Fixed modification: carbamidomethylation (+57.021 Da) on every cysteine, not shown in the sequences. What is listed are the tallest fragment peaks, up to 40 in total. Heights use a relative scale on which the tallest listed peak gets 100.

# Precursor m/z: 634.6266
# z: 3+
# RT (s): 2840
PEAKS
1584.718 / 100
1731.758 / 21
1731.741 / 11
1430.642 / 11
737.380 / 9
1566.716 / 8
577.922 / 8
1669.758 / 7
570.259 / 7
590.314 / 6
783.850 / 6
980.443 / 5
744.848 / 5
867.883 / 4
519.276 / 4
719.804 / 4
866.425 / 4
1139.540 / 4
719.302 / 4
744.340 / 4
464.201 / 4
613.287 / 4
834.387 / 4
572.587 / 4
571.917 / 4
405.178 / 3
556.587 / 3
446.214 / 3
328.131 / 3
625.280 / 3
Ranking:
1. GLM[Oxidation]PGYQSADEFADKEK: 99%
PTMs: oxidation on M3 | Theoretical neutral mass: 1900.8513 Da | Share of listed intensity explained: 75% | Backbone bonds with an ion: 9 of 16 | Residues whose order the peaks leave open: G1-L2, Y6-Q7, S8-D10, D14-K17
What each peak is: {"y4": 519.276, "y10++": 570.259, "y15+++": 577.922, "y5": 590.314, "precursor-CH4SO+++": 613.287, "y11-H2O++": 625.280, "y6": 737.380, "y13++": 744.340, "y13++ isotope": 744.848, "y14-H2O++": 783.850, "y7": 866.425, "y12": 1430.642, "y14-H2O": 1566.716, "y14": 1584.718, "y15": 1731.758}

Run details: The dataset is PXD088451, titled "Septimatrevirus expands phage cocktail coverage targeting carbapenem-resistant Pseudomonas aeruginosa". Peptides were generated by digestion with trypsin. The instrument in this experiment was timsTOF HT.